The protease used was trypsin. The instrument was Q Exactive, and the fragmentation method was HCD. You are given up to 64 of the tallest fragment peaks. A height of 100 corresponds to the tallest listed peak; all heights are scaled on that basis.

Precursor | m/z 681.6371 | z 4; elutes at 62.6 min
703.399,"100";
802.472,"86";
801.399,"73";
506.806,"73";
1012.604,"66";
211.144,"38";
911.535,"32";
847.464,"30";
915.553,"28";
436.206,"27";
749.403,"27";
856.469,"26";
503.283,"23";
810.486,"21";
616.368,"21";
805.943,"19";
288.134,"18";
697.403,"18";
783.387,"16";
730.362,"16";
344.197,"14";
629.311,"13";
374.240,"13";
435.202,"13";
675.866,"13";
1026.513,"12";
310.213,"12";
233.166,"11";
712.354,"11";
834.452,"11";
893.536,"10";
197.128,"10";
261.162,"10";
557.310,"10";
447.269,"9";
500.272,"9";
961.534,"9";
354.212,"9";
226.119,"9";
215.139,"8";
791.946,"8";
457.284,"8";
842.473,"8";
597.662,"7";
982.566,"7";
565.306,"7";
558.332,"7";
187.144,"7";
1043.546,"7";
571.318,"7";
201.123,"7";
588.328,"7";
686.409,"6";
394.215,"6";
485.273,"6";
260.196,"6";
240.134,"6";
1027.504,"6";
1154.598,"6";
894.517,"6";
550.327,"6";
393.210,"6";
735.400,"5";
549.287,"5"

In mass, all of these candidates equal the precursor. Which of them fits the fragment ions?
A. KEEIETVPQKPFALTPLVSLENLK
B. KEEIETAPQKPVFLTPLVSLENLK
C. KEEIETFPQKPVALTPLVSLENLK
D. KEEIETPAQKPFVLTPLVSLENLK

KEEIETAPQKPVFLTPLVSLENLK, labeled B. For the b and y ions, the match counts are 17 for A, 21 for B, 17 for C and 19 for D.

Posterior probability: 99%
Fragment matches: 187.144 internal-LT-CO, 197.128 internal-PV, 201.123 internal-SL, 211.144 internal-PL, 215.139 internal-LT, 226.119 internal-PQ, 233.166 internal-FL-CO, 240.134 b2-H2O, 260.196 y2, 261.162 internal-FL, 310.213 internal-PLV, 344.197 internal-PVF, 354.212 internal-PQK, 374.240 y3, 457.284 internal-PVFL, 485.273 y4-H2O, 500.272 b4, 503.283 y4, 506.806 y9^2, 558.332 internal-PVFLT, 571.318 b15^3, 616.368 y5, 629.311 b5, 675.866 b12^2, 697.403 internal-PQKPVF, 703.399 y6, 712.354 b6-H2O, 730.362 b6, 749.403 b13^2, 783.387 b7-H2O, 801.399 b7, 802.472 y7, 805.943 b14^2, 847.464 b15-H2O^2, 856.469 b15^2, 915.553 y8, 961.534 b17^2, 1012.604 y9, 1026.513 b9, 1154.598 b10